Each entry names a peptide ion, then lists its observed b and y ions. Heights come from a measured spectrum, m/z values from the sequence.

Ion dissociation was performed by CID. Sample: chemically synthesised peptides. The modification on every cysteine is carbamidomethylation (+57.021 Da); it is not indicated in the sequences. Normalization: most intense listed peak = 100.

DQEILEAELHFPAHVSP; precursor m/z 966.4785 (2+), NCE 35
302.171 | 1 (y3) / 373.135 | 3 (b3) / 439.230 | 1 (y4) / 446.227 | 1 (y8 2+) / 486.219 | 3 (b4) / 510.267 | 1 (y5) / 567.291 | 1 (y10 2+) / 599.304 | 2 (b5) / 607.320 | 8 (y6) / 663.322 | 1 (b11 2+) /
667.330 | 1 (y12 2+) / 728.346 | 3 (b6) / 747.367 | 1 (b13 2+) / 754.388 | 8 (y7) / 780.414 | 3 (y14 2+) / 799.383 | 4 (b7) / 815.897 | 54 (b14 2+) / 844.936 | 2 (y15 2+) / 865.431 | 69 (b15 2+) / 891.447 | 10 (y8) /
908.947 | 100 (b16 2+) / 908.965 | 100 (y16 2+) / 928.426 | 5 (b8) / 1004.531 | 6 (y9) / 1041.510 | 4 (b9) / 1133.574 | 5 (y10) / 1178.569 | 13 (b10) / 1204.611 | 8 (y11) / 1325.637 | 23 (b11) / 1333.654 | 5 (y12) /
1422.690 | 1 (b12) / 1446.738 | 6 (y13) / 1493.727 | 6 (b13) / 1559.822 | 1 (y14) / 1630.786 | 1 (b14) / 1688.864 | 1 (y15) / 1729.854 | 1 (b15) / 1816.886 | 1 (b16) / 1816.923 | 1 (y16)

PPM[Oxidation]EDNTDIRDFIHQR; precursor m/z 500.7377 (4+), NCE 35
175.119 | 1 (y1) / 185.112 | 1 (y4 3+) / 195.113 | 1 (b2) / 220.622 | 4 (y3 2+) / 234.134 | 1 (y5 3+) / 272.477 | 1 (y6 3+) / 277.164 | 1 (y4 2+) / 303.178 | 4 (y2) / 324.510 | 1 (y7 3+) / 342.148 | 1 (b3) /
350.698 | 8 (y5 2+) / 362.205 | 100 (y8 3+) / 408.212 | 1 (y6 2+) / 434.230 | 1 (y10 3+) / 440.236 | 10 (y3) / 471.191 | 1 (b4) / 472.244 | 9 (y11 3+) / 486.262 | 2 (y7 2+) / 542.804 | 7 (y8 2+) / 553.320 | 1 (y4) /
553.601 | 1 (y13 3+) / 566.591 | 2 (b14 3+) / 586.218 | 6 (b5) / 593.264 | 1 (b10 2+) / 600.318 | 4 (y9 2+) / 602.613 | 2 (y14 3+) / 609.277 | 1 (b15 3+) / 634.964 | 8 (y15 3+) / 650.777 | 11 (b11 2+) / 650.841 | 11 (y10 2+) /
700.261 | 1 (b6) / 700.389 | 1 (y5) / 707.863 | 1 (y11 2+) / 724.312 | 7 (b12 2+) / 780.854 | 4 (b13 2+) / 916.335 | 12 (b8)

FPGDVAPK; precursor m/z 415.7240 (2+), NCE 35
147.113 | 1 (y1) / 244.166 | 9 (y2) / 245.128 | 9 (b2) / 265.153 | 1 (y5 2+) / 302.150 | 1 (b3) / 315.203 | 2 (y3) / 342.190 | 100 (y7 2+) / 516.245 | 1 (b5) / 529.298 | 1 (y5) / 586.320 | 40 (y6) /
587.282 | 15 (b6) / 683.372 | 22 (y7) / 684.335 | 8 (b7)

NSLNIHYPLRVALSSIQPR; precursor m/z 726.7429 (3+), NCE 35
257.161 | 1 (y4 2+) / 272.172 | 2 (y2) / 315.166 | 6 (b3) / 340.180 | 1 (b6 2+) / 344.193 | 1 (y6 2+) / 400.230 | 5 (y3) / 429.209 | 6 (b4) / 436.253 | 1 (y8 2+) / 470.238 | 1 (b8 2+) / 513.314 | 4 (y4) /
542.293 | 9 (b5) / 563.838 | 4 (y10 2+) / 600.346 | 8 (y5) / 604.830 | 7 (b10 2+) / 620.380 | 3 (y11 2+) / 654.365 | 8 (b11 2+) / 668.907 | 88 (y12 2+) / 679.352 | 17 (b6) / 687.378 | 22 (y6) / 689.883 | 34 (b12 2+) /
746.425 | 12 (b13 2+) / 750.438 | 91 (y13 2+) / 789.941 | 9 (b14 2+) / 800.462 | 20 (y7) / 818.968 | 90 (y14 2+) / 833.457 | 1 (b15 2+) / 842.416 | 15 (b7) / 871.500 | 8 (y8) / 875.510 | 31 (y15 2+) / 889.999 | 4 (b16 2+) /
932.531 | 100 (y16 2+) / 939.468 | 6 (b8) / 954.029 | 10 (b17 2+) / 970.568 | 6 (y9) / 989.073 | 23 (y17 2+) / 1002.555 | 6 (b18 2+) / 1032.589 | 4 (y18 2+) / 1052.552 | 1 (b9) / 1126.669 | 1 (y10) / 1208.653 | 2 (b10) /
1239.753 | 1 (y11) / 1307.722 | 1 (b11) / 1336.806 | 1 (y12) / 1636.928 | 1 (y14)

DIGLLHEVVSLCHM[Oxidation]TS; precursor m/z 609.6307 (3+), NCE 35
207.098 | 2 (y2) / 229.118 | 16 (b2) / 246.100 | 1 (y4 2+) / 286.140 | 4 (b3) / 325.187 | 1 (b6 2+) / 326.115 | 3 (y5 2+) / 354.133 | 1 (y3) / 382.657 | 4 (y6 2+) / 399.224 | 6 (b4) / 426.173 | 26 (y7 2+) /
439.243 | 12 (b8 2+) / 475.707 | 11 (y8 2+) / 488.777 | 27 (b9 2+) / 491.192 | 10 (y4) / 512.308 | 5 (b5) / 525.241 | 7 (y9 2+) / 532.293 | 22 (b10 2+) / 588.835 | 60 (b11 2+) / 589.763 | 11 (y10 2+) / 649.367 | 8 (b6) /
651.223 | 37 (y5) / 658.292 | 5 (y11 2+) / 668.850 | 10 (b12 2+) / 714.834 | 17 (y12 2+) / 737.380 | 9 (b13 2+) / 764.307 | 12 (y6) / 771.376 | 7 (y13 2+) / 778.409 | 17 (b7) / 799.887 | 100 (y14 2+) / 810.897 | 14 (b14 2+) /
851.339 | 25 (y7) / 856.429 | 2 (y15 2+) / 861.421 | 76 (b15 2+) / 877.478 | 21 (b8) / 950.407 | 8 (y8) / 976.546 | 23 (b9) / 1049.475 | 1 (y9) / 1063.578 | 7 (b10) / 1176.662 | 1 (b11) / 1178.518 | 1 (y10) /
1315.577 | 1 (y11) / 1336.693 | 1 (b12)

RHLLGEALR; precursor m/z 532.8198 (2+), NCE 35
175.119 | 34 (y1) / 273.156 | 1 (y5 2+) / 288.203 | 3 (y2) / 289.182 | 3 (b5 2+) / 294.167 | 4 (b2) / 329.698 | 2 (y6 2+) / 353.703 | 4 (b6 2+) / 359.240 | 64 (y3) / 386.240 | 3 (y7 2+) / 389.222 | 24 (b7 2+) /
407.251 | 10 (b3) / 445.764 | 7 (b8 2+) / 454.769 | 18 (y8 2+) / 488.283 | 10 (y4) / 520.335 | 19 (b4) / 545.304 | 16 (y5) / 577.357 | 7 (b5) / 658.388 | 29 (y6) / 706.399 | 70 (b6) / 771.472 | 42 (y7) /
777.437 | 31 (b7) / 890.521 | 58 (b8) / 908.531 | 100 (y8)

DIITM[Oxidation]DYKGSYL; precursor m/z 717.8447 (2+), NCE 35
229.118 | 14 (b2) / 295.165 | 34 (y2) / 342.202 | 16 (b3) / 382.197 | 1 (y3) / 423.206 | 1 (y7 2+) / 439.219 | 8 (y4) / 443.250 | 10 (b4) / 496.723 | 2 (y8 2+) / 498.739 | 1 (b8 2+) / 527.250 | 5 (b9 2+) /
547.247 | 29 (y9 2+) / 567.314 | 20 (y5) / 570.766 | 12 (b10 2+) / 590.285 | 8 (b5) / 603.789 | 100 (y10 2+) / 652.297 | 33 (b11 2+) / 705.312 | 7 (b6) / 730.377 | 12 (y6) / 845.404 | 24 (y7) / 868.376 | 27 (b7) /
992.439 | 26 (y8) / 996.471 | 20 (b8) / 1053.492 | 9 (b9) / 1093.487 | 68 (y9) / 1140.524 | 74 (b10) / 1206.571 | 15 (y10) / 1303.588 | 14 (b11)

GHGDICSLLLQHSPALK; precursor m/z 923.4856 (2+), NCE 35
331.234 | 24 (y3) / 367.136 | 2 (b4) / 428.287 | 5 (y4) / 447.264 | 2 (y8 2+) / 477.229 | 1 (b9 2+) / 480.220 | 8 (b5) / 515.319 | 27 (y5) / 560.348 | 2 (y10 2+) / 640.251 | 3 (b6) / 652.378 | 3 (y6) /
666.330 | 64 (b12 2+) / 727.283 | 2 (b7) / 740.421 | 6 (y13 2+) / 758.372 | 52 (b14 2+) / 780.436 | 10 (y7) / 826.445 | 2 (y15 2+) / 840.367 | 3 (b8) / 893.520 | 8 (y8) / 953.451 | 7 (b9) / 1006.604 | 24 (y9) /
1066.535 | 3 (b10) / 1119.688 | 3 (y10) / 1194.594 | 1 (b11) / 1206.720 | 2 (y11) / 1331.652 | 100 (b12) / 1366.751 | 2 (y12) / 1418.685 | 1 (b13) / 1479.835 | 3 (y13) / 1515.737 | 42 (b14) / 1586.774 | 2 (b15) /
1594.862 | 1 (y14) / 1699.858 | 10 (b16)

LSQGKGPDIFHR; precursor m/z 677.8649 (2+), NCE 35
201.123 | 1 (b2) / 286.164 | 1 (b6 2+) / 312.178 | 5 (y2) / 329.182 | 1 (b3) / 386.203 | 6 (b4) / 392.203 | 1 (b8 2+) / 392.709 | 1 (y6 2+) / 421.219 | 2 (y7 2+) / 459.246 | 14 (y3) / 485.267 | 6 (y8 2+) /
514.298 | 21 (b5) / 522.280 | 1 (b10 2+) / 571.320 | 9 (b6) / 572.330 | 49 (y4) / 577.807 | 10 (y10 2+) / 590.809 | 1 (b11 2+) / 621.323 | 12 (y11 2+) / 687.357 | 2 (y5) / 783.400 | 23 (b8) / 784.410 | 33 (y6) /
841.432 | 100 (y7) / 896.484 | 6 (b9) / 969.526 | 9 (y8) / 1026.548 | 19 (y9) / 1043.552 | 4 (b10) / 1154.607 | 1 (y10) / 1180.611 | 12 (b11) / 1241.639 | 1 (y11)

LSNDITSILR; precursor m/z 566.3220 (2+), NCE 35
175.119 | 2 (y1) / 201.123 | 7 (b2) / 288.203 | 12 (y2) / 315.166 | 2 (b3) / 401.287 | 7 (y3) / 409.243 | 1 (y7 2+) / 430.193 | 23 (b4) / 466.264 | 12 (y8 2+) / 488.319 | 29 (y4) / 509.780 | 5 (y9 2+) /
543.277 | 35 (b5) / 589.367 | 100 (y5) / 644.325 | 7 (b6) / 702.451 | 25 (y6) / 731.357 | 2 (b7) / 817.478 | 14 (y7) / 844.441 | 4 (b8) / 931.521 | 29 (y8) / 957.525 | 5 (b9) / 1018.553 | 8 (y9)

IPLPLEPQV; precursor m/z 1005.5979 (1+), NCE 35
324.228 | 2 (b3) / 343.198 | 23 (y3) / 421.281 | 6 (b4) / 472.240 | 2 (y4) / 534.365 | 5 (b5) / 585.324 | 1 (y5) / 663.408 | 100 (b6) / 682.377 | 65 (y6) / 760.460 | 2 (b7) / 795.461 | 12 (y7) /
888.519 | 12 (b8) / 892.514 | 8 (y8)

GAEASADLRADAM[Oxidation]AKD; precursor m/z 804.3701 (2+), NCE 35
258.108 | 2 (b3) / 262.140 | 7 (y2) / 329.146 | 4 (b4) / 333.177 | 9 (y3) / 416.178 | 8 (b5) / 436.217 | 2 (b9 2+) / 471.736 | 3 (b10 2+) / 480.212 | 4 (y4) / 487.215 | 21 (b6) / 503.753 | 5 (y9 2+) /
529.249 | 3 (b11 2+) / 551.249 | 39 (y5) / 561.266 | 3 (y10 2+) / 564.768 | 3 (b12 2+) / 596.785 | 4 (y11 2+) / 602.242 | 17 (b7) / 638.285 | 11 (b13 2+) / 640.301 | 7 (y12 2+) / 666.276 | 8 (y6) / 673.804 | 11 (b14 2+) /
675.820 | 24 (y13 2+) / 715.326 | 13 (b8) / 737.313 | 25 (y7) / 740.341 | 15 (y14 2+) / 871.427 | 23 (b9) / 893.415 | 10 (y8) / 942.464 | 33 (b10) / 1006.499 | 64 (y9) / 1057.491 | 100 (b11) / 1121.526 | 10 (y10) /
1128.528 | 27 (b12) / 1192.563 | 9 (y11) / 1275.563 | 34 (b13) / 1279.595 | 11 (y12) / 1346.600 | 56 (b14) / 1350.632 | 1 (y13) / 1479.674 | 1 (y14)